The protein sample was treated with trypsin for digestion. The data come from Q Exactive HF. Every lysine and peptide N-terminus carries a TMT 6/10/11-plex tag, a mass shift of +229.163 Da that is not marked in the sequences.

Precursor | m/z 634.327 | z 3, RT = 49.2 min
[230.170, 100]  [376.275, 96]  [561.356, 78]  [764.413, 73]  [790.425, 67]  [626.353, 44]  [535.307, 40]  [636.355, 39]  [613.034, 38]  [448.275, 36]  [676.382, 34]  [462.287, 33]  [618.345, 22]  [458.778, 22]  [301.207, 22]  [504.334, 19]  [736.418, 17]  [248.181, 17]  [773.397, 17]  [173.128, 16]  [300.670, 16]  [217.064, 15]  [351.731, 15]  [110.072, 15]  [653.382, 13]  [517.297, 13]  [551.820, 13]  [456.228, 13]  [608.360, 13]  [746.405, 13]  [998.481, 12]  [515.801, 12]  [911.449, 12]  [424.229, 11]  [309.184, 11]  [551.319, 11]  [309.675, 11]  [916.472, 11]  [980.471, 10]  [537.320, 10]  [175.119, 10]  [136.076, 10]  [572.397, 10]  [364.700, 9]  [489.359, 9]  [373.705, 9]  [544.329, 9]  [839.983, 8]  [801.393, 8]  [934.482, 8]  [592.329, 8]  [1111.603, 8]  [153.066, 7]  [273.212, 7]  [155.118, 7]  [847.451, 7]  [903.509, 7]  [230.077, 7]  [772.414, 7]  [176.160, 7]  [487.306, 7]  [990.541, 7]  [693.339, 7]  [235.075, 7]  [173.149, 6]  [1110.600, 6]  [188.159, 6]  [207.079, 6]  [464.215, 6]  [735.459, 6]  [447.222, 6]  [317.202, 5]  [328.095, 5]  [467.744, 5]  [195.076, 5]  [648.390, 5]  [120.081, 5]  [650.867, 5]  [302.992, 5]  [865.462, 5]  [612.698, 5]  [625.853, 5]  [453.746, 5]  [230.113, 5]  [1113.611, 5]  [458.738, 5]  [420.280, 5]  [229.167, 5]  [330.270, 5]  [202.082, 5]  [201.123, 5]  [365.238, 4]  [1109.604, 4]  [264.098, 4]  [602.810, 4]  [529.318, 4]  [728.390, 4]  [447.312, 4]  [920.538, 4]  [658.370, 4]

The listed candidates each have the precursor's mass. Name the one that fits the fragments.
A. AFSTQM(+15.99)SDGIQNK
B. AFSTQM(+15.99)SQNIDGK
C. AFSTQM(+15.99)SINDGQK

Answer: C

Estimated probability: 0.99
Peak labels: immonium F 120.081, int. SI-CO 173.128, int. SI 201.123, int. ND-CO 202.082, int. M(+15.99)S-CO 207.079, int. M(+15.99)S-H2O 217.064, int. ND 230.077, int. TQ 230.113, cleaved tag 230.170, int. M(+15.99)S 235.075, a1+ 273.212, b1+ 301.207, y1+ 376.275, a2+ 420.280, b2+ 448.275, int. FSTQ 464.215, y2-NH3+ 487.306, y2+ 504.334, b3-H2O+ 517.297, b3+ 535.307, y3-NH3+ 544.329, y3+ 561.356, a4+ 608.360, b4-H2O+ 618.345, b4+ 636.355, y4-H2O+ 658.370, y4+ 676.382, a5+ 736.418, b5-H2O+ 746.405, b5+ 764.413, y5-H2O+ 772.414, y5-NH3+ 773.397, y5+ 790.425, b6-CH4SO+ 847.451, y6+ 903.509, b6+ 911.449, b7-CH4SO+ 934.482, b7-H2O+ 980.471, y7+ 990.541, b7+ 998.481